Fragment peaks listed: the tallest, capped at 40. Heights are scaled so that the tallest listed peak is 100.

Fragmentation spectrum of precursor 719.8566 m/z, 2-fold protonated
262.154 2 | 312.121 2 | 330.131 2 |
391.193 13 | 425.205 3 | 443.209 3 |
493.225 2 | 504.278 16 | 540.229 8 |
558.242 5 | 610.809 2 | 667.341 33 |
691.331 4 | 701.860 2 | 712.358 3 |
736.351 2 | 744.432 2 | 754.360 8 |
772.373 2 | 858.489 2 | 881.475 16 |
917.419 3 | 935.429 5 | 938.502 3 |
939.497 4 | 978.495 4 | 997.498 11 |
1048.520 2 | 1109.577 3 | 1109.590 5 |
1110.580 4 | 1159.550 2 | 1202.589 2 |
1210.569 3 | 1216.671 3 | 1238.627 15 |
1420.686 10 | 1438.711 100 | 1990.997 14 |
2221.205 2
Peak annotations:
262.154 y2 +SR
391.193 y3 +E
504.278 y4 +L
667.341 y5 +Y
881.475 y6 +K[hydroxyisobutyryl]
1109.577 y8 +LD
1238.627 y9 +E
330.131 b3 +EAE
443.209 b4 +L
558.242 b5 +D
772.373 b6 +K[hydroxyisobutyryl]
935.429 b7 +Y
1048.520 b8 +L
978.495 y7-H2O
610.809 y9-H2O++
312.121 b3-H2O
425.205 b4-H2O
540.229 b5-H2O
754.360 b6-H2O
917.419 b7-H2O
1159.550 b9-H2O
1438.711 p
Ranking:
  EAELDK[hydroxyisobutyryl]YLESR: 0.90
PTMs: hydroxyisobutyrylation on K6 | Chemical formula: C62H99N15O24 | Mass error: -0.1 ppm | From protein: Protein phosphatase 1A (Ppm1a, P49443) | Stretches of unproven order: E1-A2, S10-R11

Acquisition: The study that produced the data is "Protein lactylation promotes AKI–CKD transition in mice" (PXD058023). The sample derives from Mus musculus. Sample conditions: material: kidney. Protease for the digest: trypsin. Run on timsTOF Pro. Processing: isotope clusters collapsed and converted to charge 1; other peaks left as measured.